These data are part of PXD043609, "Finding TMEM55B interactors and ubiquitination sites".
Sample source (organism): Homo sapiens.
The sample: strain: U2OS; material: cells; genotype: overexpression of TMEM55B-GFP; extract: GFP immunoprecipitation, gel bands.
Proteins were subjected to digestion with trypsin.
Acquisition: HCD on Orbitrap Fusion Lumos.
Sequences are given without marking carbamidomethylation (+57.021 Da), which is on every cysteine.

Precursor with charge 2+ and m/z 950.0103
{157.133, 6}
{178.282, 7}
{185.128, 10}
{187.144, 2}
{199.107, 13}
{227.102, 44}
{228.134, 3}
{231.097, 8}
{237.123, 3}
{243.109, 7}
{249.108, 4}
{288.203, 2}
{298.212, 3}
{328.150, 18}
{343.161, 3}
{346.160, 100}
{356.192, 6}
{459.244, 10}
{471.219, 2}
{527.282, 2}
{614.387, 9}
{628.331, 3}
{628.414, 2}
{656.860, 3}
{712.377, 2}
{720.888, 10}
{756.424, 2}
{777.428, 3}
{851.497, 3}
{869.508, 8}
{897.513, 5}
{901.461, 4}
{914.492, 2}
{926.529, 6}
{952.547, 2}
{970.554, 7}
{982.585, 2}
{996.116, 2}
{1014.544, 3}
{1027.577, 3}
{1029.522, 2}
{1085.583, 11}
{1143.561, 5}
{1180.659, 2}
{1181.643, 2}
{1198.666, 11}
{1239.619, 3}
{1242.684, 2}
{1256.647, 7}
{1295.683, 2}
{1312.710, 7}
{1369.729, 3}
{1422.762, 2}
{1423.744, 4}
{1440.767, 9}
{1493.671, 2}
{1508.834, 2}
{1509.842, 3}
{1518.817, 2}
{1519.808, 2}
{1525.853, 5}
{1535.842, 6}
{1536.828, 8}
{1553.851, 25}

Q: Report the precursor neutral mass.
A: Subtract 1.00728 from the m/z and multiply the result by 2: 1898.006 Da.

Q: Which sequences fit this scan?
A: AILNDTKLTDINQLPET
ID confidence: firm, 99%

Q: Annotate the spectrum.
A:
157.133: a2
185.128: b2
199.107: internal PE-CO
227.102: internal PE
228.134: internal LN
231.097: y2-H2O
243.109: internal NQ
249.108: y2
298.212: b3
328.150: y3-H2O
343.161: internal LND
346.160: y3
356.192: internal INQ
459.244: y4
471.219: internal DINQ
527.282: b5
628.331: b6
656.860: b12^2
712.377: b13-NH3^2
720.888: b13^2
756.424: b7
777.428: b14^2
851.497: b8-H2O
869.508: b8
914.492: y16^2
952.547: b9-H2O
970.554: b9
1085.583: b10
1180.659: b11-H2O
1181.643: b11-NH3
1198.666: b11
1295.683: b12-NH3
1312.710: b12
1422.762: b13-H2O
1423.744: b13-NH3
1440.767: b13
1525.853: a14
1535.842: b14-H2O
1536.828: b14-NH3
1553.851: b14

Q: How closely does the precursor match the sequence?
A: From the calculated m/z, 950.0071, an error of +3.4 ppm follows.

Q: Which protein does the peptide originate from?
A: Rab GTPase-binding effector protein 1 (RABEP1, Q15276), residues 846 to 862.

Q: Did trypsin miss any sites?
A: Cleavage did not occur after K7; the total is 1.